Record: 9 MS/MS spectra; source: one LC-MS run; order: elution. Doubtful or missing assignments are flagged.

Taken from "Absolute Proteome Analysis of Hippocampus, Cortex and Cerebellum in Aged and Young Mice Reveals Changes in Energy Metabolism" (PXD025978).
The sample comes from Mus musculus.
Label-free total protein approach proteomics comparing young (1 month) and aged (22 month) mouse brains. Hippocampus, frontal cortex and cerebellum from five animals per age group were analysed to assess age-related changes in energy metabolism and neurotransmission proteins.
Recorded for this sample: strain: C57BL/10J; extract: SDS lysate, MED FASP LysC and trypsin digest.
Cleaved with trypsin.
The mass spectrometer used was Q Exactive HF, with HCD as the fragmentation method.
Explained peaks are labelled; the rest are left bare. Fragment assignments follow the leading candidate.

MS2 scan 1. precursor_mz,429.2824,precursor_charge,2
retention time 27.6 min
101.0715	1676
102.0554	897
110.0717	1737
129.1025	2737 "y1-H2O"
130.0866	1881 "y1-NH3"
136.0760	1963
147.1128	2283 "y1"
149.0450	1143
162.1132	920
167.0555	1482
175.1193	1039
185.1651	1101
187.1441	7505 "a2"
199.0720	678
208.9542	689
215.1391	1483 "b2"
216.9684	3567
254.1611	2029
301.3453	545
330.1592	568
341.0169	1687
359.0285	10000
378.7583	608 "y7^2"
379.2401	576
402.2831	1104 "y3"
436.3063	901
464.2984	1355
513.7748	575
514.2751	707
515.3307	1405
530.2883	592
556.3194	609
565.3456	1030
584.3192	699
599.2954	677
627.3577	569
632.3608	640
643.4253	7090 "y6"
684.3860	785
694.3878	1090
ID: TLGAIVRK
Confidence in the match: confident, 98%
Chemical formula: C38H72N12O10; Intensity explained: 36%; Bonds covered: 4 of 7; Protein match: Peroxisomal multifunctional enzyme type 2 (Hsd17b4, P51660); Residues: 252-259; Species: Mus musculus; Neutral mass: 856.550 Da

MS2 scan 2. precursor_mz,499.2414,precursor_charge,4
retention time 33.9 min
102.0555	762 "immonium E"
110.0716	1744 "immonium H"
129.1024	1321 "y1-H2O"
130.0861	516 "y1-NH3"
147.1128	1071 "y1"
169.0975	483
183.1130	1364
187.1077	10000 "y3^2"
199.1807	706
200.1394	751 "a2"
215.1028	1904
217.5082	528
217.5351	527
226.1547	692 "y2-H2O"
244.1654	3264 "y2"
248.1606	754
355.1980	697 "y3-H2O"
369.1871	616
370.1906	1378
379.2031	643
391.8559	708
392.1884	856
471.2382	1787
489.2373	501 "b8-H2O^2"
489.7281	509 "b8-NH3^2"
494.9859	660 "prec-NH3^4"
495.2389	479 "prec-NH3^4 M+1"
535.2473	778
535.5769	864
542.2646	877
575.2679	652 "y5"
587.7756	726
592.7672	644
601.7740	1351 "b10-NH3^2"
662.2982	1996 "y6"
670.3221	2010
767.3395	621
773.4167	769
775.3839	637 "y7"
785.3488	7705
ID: QVEVRMHDSHLSSDEPK
Confidence in the match: fairly confident, 90%
Chemical formula: C82H132N26O30S; Intensity explained: 50%; Bonds covered: 6 of 16; Protein match: Excitatory amino acid transporter 2 (Slc1a2, P43006); Residues: 13-29; Species: Mus musculus; Neutral mass: 1992.936 Da
Likely co-fragmented peptide: DVDGAYMTK (2+), giving b2 215.1028 | y2 248.1606 | y3 379.2031 | y4 542.2646 | y6 670.3221 | y7 785.3488

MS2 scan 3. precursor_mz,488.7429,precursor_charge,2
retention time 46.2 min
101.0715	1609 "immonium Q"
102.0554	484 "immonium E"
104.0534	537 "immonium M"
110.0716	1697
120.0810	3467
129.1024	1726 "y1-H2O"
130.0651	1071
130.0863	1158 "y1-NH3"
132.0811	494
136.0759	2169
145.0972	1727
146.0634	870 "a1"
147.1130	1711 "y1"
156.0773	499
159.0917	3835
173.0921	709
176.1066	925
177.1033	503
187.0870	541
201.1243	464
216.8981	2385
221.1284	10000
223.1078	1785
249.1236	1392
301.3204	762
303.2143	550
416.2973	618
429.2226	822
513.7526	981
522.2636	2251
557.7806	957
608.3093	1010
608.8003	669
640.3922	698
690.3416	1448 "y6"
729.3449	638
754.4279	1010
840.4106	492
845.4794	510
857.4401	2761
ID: [Acetyl]-MLSEQAQK
Confidence in the match: fairly confident, 90%
Chemical formula: C40H69N11O15S; Intensity explained: 16%; Bonds covered: 2 of 7; Protein match: Rab11 family-interacting protein 2 (Rab11fip2, G3XA57); Residues: 2-9; Species: Mus musculus; Neutral mass: 975.471 Da
Likely co-fragmented peptide: TFTAWCNSHLRK (3+), giving b2 249.1236 | y2 303.2143 | y3 416.2973 | y5 640.3922 | y6 754.4279 | y7 857.4401

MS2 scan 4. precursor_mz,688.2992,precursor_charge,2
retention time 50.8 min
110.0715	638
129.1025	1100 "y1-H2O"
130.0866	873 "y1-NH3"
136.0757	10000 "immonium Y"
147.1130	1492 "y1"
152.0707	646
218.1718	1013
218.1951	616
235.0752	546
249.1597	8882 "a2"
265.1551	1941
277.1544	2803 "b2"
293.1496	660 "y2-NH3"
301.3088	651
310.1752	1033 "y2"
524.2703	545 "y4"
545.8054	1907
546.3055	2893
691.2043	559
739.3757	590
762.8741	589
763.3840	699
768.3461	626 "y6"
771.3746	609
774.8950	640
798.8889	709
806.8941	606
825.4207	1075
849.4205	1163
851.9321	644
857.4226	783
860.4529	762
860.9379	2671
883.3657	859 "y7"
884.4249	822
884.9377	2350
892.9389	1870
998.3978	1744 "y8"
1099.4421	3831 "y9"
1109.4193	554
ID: LYTDDEDDVYK
Confidence in the match: confident, 99%
Chemical formula: C60H86N12O25; Intensity explained: 55%; Bonds covered: 7 of 10; Protein match: Secretogranin-2 (Scg2, Q03517); Residues: 227-237; Species: Mus musculus; Neutral mass: 1374.584 Da

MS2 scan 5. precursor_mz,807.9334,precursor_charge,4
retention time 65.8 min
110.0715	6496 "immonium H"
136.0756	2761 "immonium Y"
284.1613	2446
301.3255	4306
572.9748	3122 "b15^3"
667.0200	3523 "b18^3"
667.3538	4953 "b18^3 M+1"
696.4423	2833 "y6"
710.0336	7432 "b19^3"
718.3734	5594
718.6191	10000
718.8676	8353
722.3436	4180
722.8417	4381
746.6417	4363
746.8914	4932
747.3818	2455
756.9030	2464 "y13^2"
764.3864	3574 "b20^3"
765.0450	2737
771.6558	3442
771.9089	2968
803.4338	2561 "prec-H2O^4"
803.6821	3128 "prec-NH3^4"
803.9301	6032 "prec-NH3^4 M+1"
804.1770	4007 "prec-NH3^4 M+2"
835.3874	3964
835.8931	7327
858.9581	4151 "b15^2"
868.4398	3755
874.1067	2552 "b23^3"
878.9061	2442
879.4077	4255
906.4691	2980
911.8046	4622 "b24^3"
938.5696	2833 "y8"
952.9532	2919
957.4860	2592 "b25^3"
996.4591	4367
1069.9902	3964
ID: SLRRPETSYRQTGLAPGQEYEISLHIVK
Confidence in the match: fairly confident, 90%
Chemical formula: C142H230N42O44; Intensity explained: 42%; Bonds covered: 8 of 27; Protein match: Tenascin (Tnc, Q80YX1); Residues: 760-787; Species: Mus musculus; Neutral mass: 3227.704 Da

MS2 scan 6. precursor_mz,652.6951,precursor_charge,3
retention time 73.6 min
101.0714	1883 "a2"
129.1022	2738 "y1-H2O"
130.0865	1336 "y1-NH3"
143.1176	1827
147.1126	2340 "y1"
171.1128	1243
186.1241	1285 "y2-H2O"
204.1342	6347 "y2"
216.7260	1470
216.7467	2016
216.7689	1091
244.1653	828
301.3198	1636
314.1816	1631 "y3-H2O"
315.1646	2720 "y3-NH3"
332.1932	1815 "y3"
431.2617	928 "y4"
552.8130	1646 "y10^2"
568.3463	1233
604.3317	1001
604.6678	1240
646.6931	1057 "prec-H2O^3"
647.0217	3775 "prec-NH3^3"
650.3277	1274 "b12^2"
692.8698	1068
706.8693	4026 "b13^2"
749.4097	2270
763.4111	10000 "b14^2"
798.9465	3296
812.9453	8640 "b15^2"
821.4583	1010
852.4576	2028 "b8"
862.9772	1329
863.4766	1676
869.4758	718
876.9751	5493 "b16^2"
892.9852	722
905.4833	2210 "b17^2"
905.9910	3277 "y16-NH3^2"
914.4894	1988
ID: GAPERILDRCSTILVQGK
Confidence in the match: fairly confident, 90%
Chemical formula: C83H146N26O26S; Intensity explained: 71%; Bonds covered: 7 of 17; Protein match: Sodium/potassium-transporting ATPase subunit alpha-2 (Atp1a2, Q6PIE5); Residues: 506-523; Species: Mus musculus; Neutral mass: 1955.063 Da

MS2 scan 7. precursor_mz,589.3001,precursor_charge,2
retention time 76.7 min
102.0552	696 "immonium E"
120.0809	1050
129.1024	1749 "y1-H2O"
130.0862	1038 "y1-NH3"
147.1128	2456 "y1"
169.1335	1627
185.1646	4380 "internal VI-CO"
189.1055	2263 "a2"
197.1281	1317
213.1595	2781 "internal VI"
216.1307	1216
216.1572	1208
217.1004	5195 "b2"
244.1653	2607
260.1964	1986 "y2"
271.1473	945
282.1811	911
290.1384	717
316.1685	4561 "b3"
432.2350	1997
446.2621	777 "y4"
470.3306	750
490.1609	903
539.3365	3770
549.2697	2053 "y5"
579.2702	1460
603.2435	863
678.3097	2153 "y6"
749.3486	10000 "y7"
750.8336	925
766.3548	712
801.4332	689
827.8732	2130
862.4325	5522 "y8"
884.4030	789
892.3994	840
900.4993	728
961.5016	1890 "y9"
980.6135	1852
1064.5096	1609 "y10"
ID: LCVIAECGELK
Confidence in the match: confident, 99%
Chemical formula: C50H88N12O16S2; Intensity explained: 63%; Bonds covered: 9 of 10; Protein match: Peptidyl-prolyl cis-trans isomerase D (Ppid, Q9CR16); Residues: 175-185; Species: Mus musculus; Neutral mass: 1176.586 Da

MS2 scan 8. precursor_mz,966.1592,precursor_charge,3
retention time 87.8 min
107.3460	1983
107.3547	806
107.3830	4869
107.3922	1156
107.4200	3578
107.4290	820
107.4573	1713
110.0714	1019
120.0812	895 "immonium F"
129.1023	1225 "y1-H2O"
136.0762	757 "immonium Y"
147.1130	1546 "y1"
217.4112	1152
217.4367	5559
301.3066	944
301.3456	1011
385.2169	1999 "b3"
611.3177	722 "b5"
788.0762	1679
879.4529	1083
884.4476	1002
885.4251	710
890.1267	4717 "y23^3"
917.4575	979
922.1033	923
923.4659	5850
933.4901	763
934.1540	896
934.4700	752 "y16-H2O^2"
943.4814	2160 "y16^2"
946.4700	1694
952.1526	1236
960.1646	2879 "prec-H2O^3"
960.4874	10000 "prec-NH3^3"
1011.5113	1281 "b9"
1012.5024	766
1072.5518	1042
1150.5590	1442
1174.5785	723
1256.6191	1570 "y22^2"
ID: IDRPEAISEERLREMFGLYGQTTGK
Confidence in the match: tentative, 60%
Could also be: other - tentative, 40%
Neutral mass: 2895.456 Da

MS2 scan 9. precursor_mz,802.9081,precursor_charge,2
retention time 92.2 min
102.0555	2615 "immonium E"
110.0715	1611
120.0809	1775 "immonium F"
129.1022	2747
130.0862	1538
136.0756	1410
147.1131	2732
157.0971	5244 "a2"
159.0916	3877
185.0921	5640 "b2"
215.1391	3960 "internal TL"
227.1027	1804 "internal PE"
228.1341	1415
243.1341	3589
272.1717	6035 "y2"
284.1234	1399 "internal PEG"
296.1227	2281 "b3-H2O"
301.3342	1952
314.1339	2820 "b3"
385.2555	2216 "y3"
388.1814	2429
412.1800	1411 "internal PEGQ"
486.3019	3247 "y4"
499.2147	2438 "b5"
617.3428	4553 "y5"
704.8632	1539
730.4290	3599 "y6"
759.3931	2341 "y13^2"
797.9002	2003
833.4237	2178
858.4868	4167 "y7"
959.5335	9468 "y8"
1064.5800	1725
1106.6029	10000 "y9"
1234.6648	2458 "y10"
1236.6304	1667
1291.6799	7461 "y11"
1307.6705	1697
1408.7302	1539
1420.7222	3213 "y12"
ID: SPEGQFTQLMTLPR
Confidence in the match: confident, 99%
Chemical formula: C70H113N19O22S; Intensity explained: 72%; Bonds covered: 12 of 13; Protein match: Phosphatidate cytidylyltransferase, mitochondrial (Tamm41, Q3TUH1); Residues: 240-253; Species: Mus musculus; Neutral mass: 1603.802 Da